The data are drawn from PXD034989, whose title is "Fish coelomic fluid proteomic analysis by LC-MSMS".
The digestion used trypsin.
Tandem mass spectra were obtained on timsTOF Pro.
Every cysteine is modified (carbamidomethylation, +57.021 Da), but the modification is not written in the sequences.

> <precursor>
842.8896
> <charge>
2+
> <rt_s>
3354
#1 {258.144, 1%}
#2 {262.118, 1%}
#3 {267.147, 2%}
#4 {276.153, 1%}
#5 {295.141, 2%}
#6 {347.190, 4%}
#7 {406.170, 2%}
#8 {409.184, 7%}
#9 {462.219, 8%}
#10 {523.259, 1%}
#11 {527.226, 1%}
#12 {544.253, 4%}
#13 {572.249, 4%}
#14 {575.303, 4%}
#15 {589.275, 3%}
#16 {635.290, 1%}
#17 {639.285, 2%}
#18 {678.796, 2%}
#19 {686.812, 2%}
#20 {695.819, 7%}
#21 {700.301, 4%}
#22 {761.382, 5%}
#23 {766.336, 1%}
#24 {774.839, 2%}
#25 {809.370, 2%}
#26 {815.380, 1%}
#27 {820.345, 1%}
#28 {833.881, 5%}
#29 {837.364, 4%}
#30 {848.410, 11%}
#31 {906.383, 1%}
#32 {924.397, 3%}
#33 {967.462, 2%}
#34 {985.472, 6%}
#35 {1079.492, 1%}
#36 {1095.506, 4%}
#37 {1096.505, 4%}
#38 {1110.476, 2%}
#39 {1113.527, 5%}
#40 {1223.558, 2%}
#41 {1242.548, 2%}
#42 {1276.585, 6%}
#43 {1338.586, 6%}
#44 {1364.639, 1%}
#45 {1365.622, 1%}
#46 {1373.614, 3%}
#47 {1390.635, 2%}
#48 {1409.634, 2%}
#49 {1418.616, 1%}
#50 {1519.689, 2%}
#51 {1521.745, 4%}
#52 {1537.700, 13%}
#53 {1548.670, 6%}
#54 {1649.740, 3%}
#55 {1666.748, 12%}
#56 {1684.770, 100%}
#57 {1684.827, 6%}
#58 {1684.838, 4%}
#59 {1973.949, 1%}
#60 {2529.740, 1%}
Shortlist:
1. FFNYQHSWIDAEK - high
Modified residues: none
Chemical formula: C80H105N19O22
Calculated monoisotopic mass: 1683.7682 Da
Precursor error: -2.1 ppm
Share of listed intensity explained: 81%
Bonds covered: 11 of 12
Residues whose order the peaks leave open: E12-K13
Fragment ions:
276.153	y2
347.190	y3
462.219	y4
575.303	y5
761.382	y6
848.410	y7
985.472	y8
1113.527	y9
1276.585	y10
1390.635	y11
695.819	y11++
1537.700	y12
295.141	b2
409.184	b3
572.249	b4
700.301	b5
837.364	b6
924.397	b7
1110.476	b8
1223.558	b9
1338.586	b10
1409.634	b11
258.144	y2-H2O
967.462	y8-H2O
1095.506	y9-H2O
1096.505	y9-NH3
1373.614	y11-NH3
686.812	y11-H2O++
1519.689	y12-H2O
820.345	b6-NH3
906.383	b7-H2O
267.147	a2
544.253	a4
809.370	a6
833.881	precursor-H2O++
1684.770	precursor
262.118	int(FN)
406.170	int(NYQ)